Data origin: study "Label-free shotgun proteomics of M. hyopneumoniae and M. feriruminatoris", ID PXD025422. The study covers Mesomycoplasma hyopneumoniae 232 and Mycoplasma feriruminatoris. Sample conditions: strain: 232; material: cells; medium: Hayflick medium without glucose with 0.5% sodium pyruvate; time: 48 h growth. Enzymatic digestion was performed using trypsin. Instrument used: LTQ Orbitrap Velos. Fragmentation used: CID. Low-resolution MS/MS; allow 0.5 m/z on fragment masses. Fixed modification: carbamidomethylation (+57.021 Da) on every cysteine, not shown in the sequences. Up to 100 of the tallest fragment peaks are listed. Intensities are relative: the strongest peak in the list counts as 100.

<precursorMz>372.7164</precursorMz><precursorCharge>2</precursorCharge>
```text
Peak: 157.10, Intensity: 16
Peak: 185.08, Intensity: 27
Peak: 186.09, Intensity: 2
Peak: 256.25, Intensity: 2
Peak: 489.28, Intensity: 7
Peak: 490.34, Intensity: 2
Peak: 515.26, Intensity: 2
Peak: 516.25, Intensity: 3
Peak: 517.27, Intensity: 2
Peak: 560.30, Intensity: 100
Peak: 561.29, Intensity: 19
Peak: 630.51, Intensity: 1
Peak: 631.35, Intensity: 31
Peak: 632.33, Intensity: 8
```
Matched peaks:
  157.10 a2
  185.08 b2
  256.25 b3
  489.28 y4
  490.34 y4 isotope
  560.30 y5
  561.29 y5 isotope
  631.35 y6
  632.33 y6 isotope
Call: IAADLNK (fairly high, 95%)
PTMs: none
Chemical formula: C32H57N9O11
Intensity explained: 96%
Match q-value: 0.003
Taxon: Mesomycoplasma hyopneumoniae
Precursor neutral mass: 743.418 Da
Order not shown by the fragments: D4-K7